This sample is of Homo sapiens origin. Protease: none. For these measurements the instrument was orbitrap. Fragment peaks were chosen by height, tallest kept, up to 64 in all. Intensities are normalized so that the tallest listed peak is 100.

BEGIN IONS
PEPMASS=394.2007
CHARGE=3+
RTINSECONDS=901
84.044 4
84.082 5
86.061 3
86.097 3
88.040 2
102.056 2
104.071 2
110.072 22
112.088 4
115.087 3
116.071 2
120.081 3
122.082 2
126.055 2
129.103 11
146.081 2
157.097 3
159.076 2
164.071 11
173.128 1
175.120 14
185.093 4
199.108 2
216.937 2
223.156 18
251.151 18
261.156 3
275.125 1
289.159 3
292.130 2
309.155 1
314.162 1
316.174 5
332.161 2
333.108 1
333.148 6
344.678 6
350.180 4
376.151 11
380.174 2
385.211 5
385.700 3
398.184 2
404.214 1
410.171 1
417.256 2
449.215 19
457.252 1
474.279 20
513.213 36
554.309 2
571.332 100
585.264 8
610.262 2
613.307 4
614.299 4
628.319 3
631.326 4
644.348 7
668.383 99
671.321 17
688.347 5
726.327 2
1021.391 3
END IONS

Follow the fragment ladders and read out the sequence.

Neutral mass 1179.580 Da (precursor m/z 394.2007, 3+).

y ladder (C-terminus first), start = water + proton (19.018):
y1 175.120: +156.102 = R
y2 289.159: +114.039 = N
y3 417.256: +128.097 = K
y4 474.279: +57.023 = G
y5 571.332: +97.053 = P
y6 668.383: +97.051 = P
Gap between the last y ion and the whole peptide (MH+): 512.20 = residues left unassigned

b fragments, read from the N-terminus, starting with one proton (1.007):
b2 251.151: +250.144 = a gap that fits H + L/I (order open)
b3 398.184: +147.033 = M(+15.99)
b4 513.213: +115.029 = D
b5 610.262: +97.049 = P

What the steps support is [250.144]M[+15.9949]DPPGKNR; they leave the rest open.

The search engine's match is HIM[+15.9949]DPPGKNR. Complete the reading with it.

Gap 250.144 -> HI (250.143)
Total: 1179.582 Da calculated, 1179.580 Da from the precursor.

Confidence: confident
Peak labels: 175.120: y1; 289.159: y2; 417.256: y3; 474.279: y4; 571.332: y5; 668.383: y6; 251.151: b2; 398.184: b3; 513.213: b4; 610.262: b5; 457.252: y4-NH3; 554.309: y5-NH3; 380.174: b3-H2O; 449.215: b4-CH4SO; 223.156: a2; 376.151: int IM[+15.9949]D; 84.082: imm(K-NH3); 86.097: imm(L/I); 88.040: imm(D); 110.072: imm(H); 112.088: imm(R-NH3)